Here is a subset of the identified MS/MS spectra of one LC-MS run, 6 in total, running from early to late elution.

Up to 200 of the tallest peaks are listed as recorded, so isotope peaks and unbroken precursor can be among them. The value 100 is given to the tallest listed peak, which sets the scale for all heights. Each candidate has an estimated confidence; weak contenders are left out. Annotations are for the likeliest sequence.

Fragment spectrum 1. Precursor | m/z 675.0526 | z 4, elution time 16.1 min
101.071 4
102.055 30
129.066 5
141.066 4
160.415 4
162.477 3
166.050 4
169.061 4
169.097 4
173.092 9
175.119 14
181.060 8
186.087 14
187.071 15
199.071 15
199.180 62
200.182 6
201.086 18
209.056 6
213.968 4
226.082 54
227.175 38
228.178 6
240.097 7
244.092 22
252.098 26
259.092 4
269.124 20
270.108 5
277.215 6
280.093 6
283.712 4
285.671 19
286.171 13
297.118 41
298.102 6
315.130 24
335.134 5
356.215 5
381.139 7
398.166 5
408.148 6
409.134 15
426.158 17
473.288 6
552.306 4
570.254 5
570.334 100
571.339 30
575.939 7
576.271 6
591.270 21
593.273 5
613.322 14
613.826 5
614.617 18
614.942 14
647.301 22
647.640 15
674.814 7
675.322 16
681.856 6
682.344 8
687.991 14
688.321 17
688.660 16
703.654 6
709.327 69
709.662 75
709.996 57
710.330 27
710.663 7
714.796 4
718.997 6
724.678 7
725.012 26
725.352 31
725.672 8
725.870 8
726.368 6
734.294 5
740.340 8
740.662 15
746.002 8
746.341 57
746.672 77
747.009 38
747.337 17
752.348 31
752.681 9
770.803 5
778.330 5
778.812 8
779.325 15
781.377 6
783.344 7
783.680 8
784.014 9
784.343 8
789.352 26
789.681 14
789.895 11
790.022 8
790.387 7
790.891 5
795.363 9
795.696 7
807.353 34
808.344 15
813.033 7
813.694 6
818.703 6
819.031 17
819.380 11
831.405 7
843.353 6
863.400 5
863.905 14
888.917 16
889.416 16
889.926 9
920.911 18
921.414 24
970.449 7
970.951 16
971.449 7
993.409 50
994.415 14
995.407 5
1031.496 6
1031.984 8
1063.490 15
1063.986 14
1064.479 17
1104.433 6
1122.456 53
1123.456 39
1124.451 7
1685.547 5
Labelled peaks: 101.07 = immonium Q, 102.06 = a1, 175.12 = y1, 226.08 = b2-H2O, 244.09 = b2, 285.67 = y5++, 286.17 = y5++ iso1, 297.12 = b3-H2O, 298.10 = b3-NH3, 315.13 = b3, 426.16 = b4-H2O, 473.29 = y4, 570.33 = y5, 571.34 = y5 iso1, 575.94 = y15+++, 576.27 = y15+++ iso1, 613.32 = y11++, 613.83 = y11++ iso1, 647.30 = y17+++, 647.64 = y17+++ iso1, 681.86 = y12++, 682.34 = y6-NH3, 709.33 = y19+++, 709.66 = y19+++ iso1, 710.00 = y19+++ iso2, 710.33 = y19+++ iso3, 781.38 = y14-NH3++, 789.90 = y14++, 818.70 = y22+++, 819.03 = y22+++ iso1, 831.41 = y15-CH4SO++, 863.40 = y15++, 888.92 = y16-CH4SO++, 889.42 = y16-CH4SO++ iso1, 920.91 = y16++, 921.41 = y16++ iso1, 970.45 = y17++, 1063.49 = y19++, 1063.99 = y19++ iso1, 1064.48 = y19++ iso2, 1104.43 = b20-NH3++
Putative peptide: ENAEQGEVDM(+15.99)ESHRNANAEPAVQR 0.99
Cleavages seen: 12 of 23
Measured neutral mass: 2696.181 Da

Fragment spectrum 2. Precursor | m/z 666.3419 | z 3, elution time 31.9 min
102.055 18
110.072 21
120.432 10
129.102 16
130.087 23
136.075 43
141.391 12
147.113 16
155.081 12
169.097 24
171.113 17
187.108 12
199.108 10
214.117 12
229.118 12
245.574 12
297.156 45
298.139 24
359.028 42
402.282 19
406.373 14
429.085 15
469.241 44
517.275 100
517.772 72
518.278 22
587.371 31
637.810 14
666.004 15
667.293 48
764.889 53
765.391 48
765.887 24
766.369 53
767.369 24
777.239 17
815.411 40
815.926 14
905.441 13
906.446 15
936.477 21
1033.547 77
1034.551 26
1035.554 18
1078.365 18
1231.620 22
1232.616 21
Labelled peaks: 102.06 = immonium E, 129.10 = y1-H2O, 130.09 = y1-NH3, 136.08 = immonium Y, 147.11 = y1, 155.08 = int. PG, 169.10 = b2, 171.11 = int. TP-CO, 199.11 = int. TP, 229.12 = int. EV, 297.16 = int. PAQ, 298.14 = int. PAE, 469.24 = b5, 517.28 = y9++, 517.77 = y9++ iso1, 518.28 = y9++ iso2, 587.37 = y5, 764.89 = y14++, 765.39 = y14++ iso1, 765.89 = y14++ iso2, 766.37 = b8, 767.37 = b8 iso1, 815.41 = y15++, 906.45 = y17-NH3++, 936.48 = y8, 1033.55 = y9, 1034.55 = y9 iso1, 1035.55 = y9 iso2, 1231.62 = y11, 1232.62 = y11 iso1
Putative peptide: APAQTPAEPTPGYEVGQRK 0.90
Cleavages seen: 8 of 18
Measured neutral mass: 1996.004 Da

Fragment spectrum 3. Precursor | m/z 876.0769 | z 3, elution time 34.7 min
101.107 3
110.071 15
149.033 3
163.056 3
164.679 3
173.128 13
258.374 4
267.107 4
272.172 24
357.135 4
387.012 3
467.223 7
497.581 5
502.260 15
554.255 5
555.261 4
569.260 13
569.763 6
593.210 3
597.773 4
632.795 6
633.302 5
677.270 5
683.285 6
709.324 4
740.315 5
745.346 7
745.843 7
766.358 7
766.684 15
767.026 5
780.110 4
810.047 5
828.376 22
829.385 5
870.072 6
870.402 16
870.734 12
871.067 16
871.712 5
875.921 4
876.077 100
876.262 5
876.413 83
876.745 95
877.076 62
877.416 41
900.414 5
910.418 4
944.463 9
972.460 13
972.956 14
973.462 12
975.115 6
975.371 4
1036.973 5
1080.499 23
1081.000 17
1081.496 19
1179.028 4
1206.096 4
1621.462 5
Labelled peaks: 110.07 = immonium H, 173.13 = a2, 267.11 = int. EH, 272.17 = y2, 467.22 = b4, 502.26 = y4, 554.26 = b5, 555.26 = b5 iso1, 569.26 = y11++, 569.76 = y11++ iso1, 597.77 = y12++, 632.80 = b12++, 633.30 = b12++ iso1, 683.29 = b6, 740.32 = b7, 745.35 = b15++, 745.84 = b15++ iso1, 766.36 = y23+++, 828.38 = y8, 829.39 = y8 iso1, 870.07 = p-H2O+++, 870.40 = p-NH3+++, 870.73 = p-NH3+++ iso1, 871.07 = p-NH3+++ iso2, 876.08 = p+++, 876.41 = p+++ iso1, 876.75 = p+++ iso2, 877.08 = p+++ iso3, 972.46 = y20++, 972.96 = y20++ iso1, 973.46 = y20++ iso2, 1036.97 = y21++, 1080.50 = y22++, 1081.00 = y22++ iso1, 1081.50 = y22++ iso2
Putative peptide: SLEHSEGPVGRDPAGPPDGGPDTEPR 0.90
Cleavages seen: 11 of 25
Measured neutral mass: 2625.209 Da

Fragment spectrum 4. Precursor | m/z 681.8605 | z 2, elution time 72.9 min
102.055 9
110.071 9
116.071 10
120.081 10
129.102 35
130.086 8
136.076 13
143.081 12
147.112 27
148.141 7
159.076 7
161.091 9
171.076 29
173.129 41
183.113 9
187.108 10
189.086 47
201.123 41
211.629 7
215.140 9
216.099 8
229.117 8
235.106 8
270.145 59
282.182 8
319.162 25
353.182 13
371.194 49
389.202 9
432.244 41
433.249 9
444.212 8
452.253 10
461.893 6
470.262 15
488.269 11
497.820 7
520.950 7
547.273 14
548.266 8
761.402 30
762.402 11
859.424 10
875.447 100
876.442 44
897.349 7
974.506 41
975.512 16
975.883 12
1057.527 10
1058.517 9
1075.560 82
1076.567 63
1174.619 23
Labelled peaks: 129.10 = y1-H2O, 130.09 = y1-NH3, 147.11 = y1, 161.09 = a2, 171.08 = b2-H2O, 173.13 = int. TV-CO, 183.11 = int. TV-H2O, 189.09 = b2, 201.12 = int. TV, 215.14 = int. TI, 216.10 = int. NT, 229.12 = int. ID, 270.15 = b3-H2O, 319.16 = y3, 371.19 = b4-H2O, 389.20 = b4, 432.24 = y4, 433.25 = y4 iso1, 470.26 = b5-H2O, 488.27 = b5, 547.27 = y5, 761.40 = y7, 762.40 = y7 iso1, 875.45 = y8, 974.51 = y9, 975.51 = y9 iso1, 1075.56 = y10, 1076.57 = y10 iso1, 1174.62 = y11
Putative peptide: STVTVNTIDLGN(+0.98)K 0.99
Cleavages seen: 9 of 12
Measured neutral mass: 1361.706 Da

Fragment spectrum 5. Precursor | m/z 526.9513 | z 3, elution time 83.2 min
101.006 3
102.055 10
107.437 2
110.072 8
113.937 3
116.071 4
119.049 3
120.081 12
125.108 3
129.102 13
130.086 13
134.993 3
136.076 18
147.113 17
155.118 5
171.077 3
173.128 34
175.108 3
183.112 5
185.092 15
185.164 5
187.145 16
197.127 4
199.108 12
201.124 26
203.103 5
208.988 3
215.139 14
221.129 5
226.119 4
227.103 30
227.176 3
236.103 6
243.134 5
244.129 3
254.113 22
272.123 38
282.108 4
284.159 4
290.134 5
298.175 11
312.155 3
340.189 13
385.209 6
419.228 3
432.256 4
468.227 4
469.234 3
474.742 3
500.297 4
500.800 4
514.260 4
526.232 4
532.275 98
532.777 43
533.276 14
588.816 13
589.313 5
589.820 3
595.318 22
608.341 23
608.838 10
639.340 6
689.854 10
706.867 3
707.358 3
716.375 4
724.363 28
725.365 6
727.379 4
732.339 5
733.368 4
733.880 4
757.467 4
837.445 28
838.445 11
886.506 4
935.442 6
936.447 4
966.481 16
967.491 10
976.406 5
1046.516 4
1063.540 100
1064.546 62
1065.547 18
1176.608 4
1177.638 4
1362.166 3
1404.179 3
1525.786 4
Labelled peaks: 102.06 = immonium E, 129.10 = y1-H2O, 130.09 = y1-NH3, 136.08 = immonium Y, 147.11 = y1, 173.13 = a2, 175.11 = int. TT-CO, 183.11 = b2-H2O, 185.09 = int. TT-H2O, 187.15 = int. TL-CO, 197.13 = int. TL-H2O, 199.11 = int. PE-CO, 201.12 = b2, 203.10 = int. TT, 215.14 = int. TL, 227.10 = int. PE, 243.13 = int. EI, 272.12 = int. STT-H2O, 284.16 = b3-H2O, 290.13 = int. STT, 340.19 = int. LPE, 385.21 = b4-H2O, 419.23 = y6++, 432.26 = y3, 474.74 = y7-H2O++, 532.28 = y8++, 532.78 = y8++ iso1, 533.28 = y8++ iso2, 588.82 = y9++, 589.31 = y9++ iso1, 589.82 = y9++ iso2, 595.32 = y4, 639.34 = y10++, 689.85 = y11++, 724.36 = y5, 725.37 = y5 iso1, 837.45 = y6, 838.45 = y6 iso1, 966.48 = y7, 967.49 = y7 iso1, 1046.52 = y8-NH3, 1063.54 = y8, 1064.55 = y8 iso1, 1065.55 = y8 iso2
Putative peptide: LSTTLPEIEYREK 0.99
Cleavages seen: 10 of 12
Measured neutral mass: 1577.832 Da

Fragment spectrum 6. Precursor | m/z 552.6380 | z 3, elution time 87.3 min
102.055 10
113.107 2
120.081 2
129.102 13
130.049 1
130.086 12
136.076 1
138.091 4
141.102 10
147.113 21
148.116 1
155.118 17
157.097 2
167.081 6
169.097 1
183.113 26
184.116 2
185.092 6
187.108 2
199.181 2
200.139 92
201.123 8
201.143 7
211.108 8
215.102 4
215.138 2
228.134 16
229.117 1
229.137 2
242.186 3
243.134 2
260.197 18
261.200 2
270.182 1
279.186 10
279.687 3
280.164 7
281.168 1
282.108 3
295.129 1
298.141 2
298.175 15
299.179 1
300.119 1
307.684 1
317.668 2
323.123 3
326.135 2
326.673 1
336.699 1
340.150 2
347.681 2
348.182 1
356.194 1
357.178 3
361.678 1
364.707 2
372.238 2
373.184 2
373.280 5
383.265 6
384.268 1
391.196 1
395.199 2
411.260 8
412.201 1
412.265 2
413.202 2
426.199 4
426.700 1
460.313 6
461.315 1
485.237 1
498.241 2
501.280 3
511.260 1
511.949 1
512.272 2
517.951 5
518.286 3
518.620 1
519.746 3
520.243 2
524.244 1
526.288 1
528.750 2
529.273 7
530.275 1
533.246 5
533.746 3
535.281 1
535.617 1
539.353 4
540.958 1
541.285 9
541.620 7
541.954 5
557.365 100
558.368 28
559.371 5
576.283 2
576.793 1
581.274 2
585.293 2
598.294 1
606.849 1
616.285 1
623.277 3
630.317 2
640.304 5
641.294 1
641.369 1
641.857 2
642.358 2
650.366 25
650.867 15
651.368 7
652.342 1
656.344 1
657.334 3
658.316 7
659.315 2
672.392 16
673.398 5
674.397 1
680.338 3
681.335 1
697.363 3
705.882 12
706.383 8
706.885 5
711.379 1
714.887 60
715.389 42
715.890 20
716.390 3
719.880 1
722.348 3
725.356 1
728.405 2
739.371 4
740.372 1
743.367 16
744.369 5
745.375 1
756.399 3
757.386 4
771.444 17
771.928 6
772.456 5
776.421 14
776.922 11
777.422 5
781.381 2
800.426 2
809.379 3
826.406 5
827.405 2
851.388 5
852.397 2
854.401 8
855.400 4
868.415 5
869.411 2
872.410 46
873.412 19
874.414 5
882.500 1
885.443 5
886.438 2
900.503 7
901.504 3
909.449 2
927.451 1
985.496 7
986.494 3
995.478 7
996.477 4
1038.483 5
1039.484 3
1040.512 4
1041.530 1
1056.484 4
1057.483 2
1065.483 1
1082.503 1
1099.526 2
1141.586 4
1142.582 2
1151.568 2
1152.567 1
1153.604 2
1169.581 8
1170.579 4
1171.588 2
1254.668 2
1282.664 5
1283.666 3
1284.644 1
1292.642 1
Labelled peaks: 102.06 = immonium E, 129.10 = y1-H2O, 130.09 = y1-NH3, 147.11 = y1, 148.12 = y1 iso1, 157.10 = int. GV, 167.08 = int. PS-H2O, 183.11 = int. SL-H2O, 184.12 = int. SL-H2O iso1, 185.09 = int. PS, 187.11 = int. VD-CO, 200.14 = a2, 201.12 = int. SL, 201.14 = a2 iso1, 211.11 = b2-NH3, 215.10 = int. VD, 215.14 = int. LE-CO, 228.13 = b2, 229.12 = int. VE, 229.14 = b2 iso1, 242.19 = y2-H2O, 243.13 = int. LE, 260.20 = y2, 261.20 = y2 iso1, 270.18 = y5-H2O++, 279.19 = y5++, 279.69 = y5++ iso1, 280.16 = int. PSL-H2O, 281.17 = int. PSL-H2O iso1, 282.11 = int. DPS-H2O, 298.18 = int. PSL, 299.18 = int. PSL iso1, 300.12 = int. DPS, 336.70 = y6++, 340.15 = b3-NH3, 357.18 = b3, 373.18 = int. ESR, 373.28 = y3, 411.26 = int. PSLI, 412.27 = int. PSLI iso1, 413.20 = int. DPSL, 426.20 = b4-H2O, 460.31 = y4, 461.32 = y4 iso1, 539.35 = y5-H2O, 557.37 = y5, 558.37 = y5 iso1, 559.37 = y5 iso2, 606.85 = y11++, 640.30 = b6-NH3, 641.86 = y12-NH3++, 642.36 = y12-NH3++ iso1, 650.37 = y12++, 650.87 = y12++ iso1, 651.37 = y12++ iso2, 657.33 = b6, 672.39 = y6, 673.40 = y6 iso1, 674.40 = y6 iso2, 705.88 = y13-H2O++, 706.38 = y13-H2O++ iso1, 706.89 = y13-H2O++ iso2, 714.89 = y13++, 715.39 = y13++ iso1, 715.89 = y13++ iso2, 716.39 = y13++ iso3, 728.41 = a7, 739.37 = b7-NH3, 740.37 = b7-NH3 iso1, 756.40 = b7, 868.42 = b8-NH3, 869.41 = b8-NH3 iso1, 882.50 = y8-H2O, 885.44 = b8, 886.44 = b8 iso1, 900.50 = y8, 901.50 = y8 iso1, 1082.50 = b10-NH3
Putative peptide: NLESRGVEVDPSLIK 0.99
Cleavages seen: 12 of 14
Measured neutral mass: 1654.892 Da

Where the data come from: Species sampled: Homo sapiens. Conditions of this sample: method: Q Exactive, LC-MS/MS. Enzyme: trypsin. The data were collected using HCD fragmentation.